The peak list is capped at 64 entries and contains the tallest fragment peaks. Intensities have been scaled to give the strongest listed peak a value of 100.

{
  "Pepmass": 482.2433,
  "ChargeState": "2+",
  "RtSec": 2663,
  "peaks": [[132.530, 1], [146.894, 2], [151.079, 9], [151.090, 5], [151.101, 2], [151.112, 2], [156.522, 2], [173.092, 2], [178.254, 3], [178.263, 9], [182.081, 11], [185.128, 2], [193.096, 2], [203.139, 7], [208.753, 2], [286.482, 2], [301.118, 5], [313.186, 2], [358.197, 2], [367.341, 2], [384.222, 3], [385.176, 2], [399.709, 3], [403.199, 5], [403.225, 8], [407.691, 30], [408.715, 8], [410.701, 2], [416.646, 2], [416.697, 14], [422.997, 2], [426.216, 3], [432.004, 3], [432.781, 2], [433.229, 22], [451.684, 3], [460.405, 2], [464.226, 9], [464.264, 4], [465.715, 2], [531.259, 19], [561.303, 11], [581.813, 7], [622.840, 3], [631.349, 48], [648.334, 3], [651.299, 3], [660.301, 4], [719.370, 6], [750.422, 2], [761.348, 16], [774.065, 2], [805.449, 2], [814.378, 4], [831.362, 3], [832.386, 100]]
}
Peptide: LAQAM(ox)ETAL
Reliability: 99%
Error: -2.3 ppm; Bond coverage: 7 of 8; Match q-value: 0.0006
Peaks accounted for: 173.09 = int. TA; 185.13 = b2; 203.14 = y2; 313.19 = b3; 384.22 = b4; 433.23 = y4; 531.26 = b5; 651.30 = y6; 660.30 = b6; 761.35 = b7; 814.38 = b8-H2O; 832.39 = b8

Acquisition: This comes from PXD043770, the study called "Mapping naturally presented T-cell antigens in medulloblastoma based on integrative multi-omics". Biological source: Homo sapiens. Sample conditions: material: brain tumor tissue; clinical group: medulloblastoma; extract: HLA class I immunoprecipitation (W6/32). Note that the peptides were measured with no protease digestion. Mass spectrometer: Orbitrap Fusion Lumos. Fragmentation method: CID.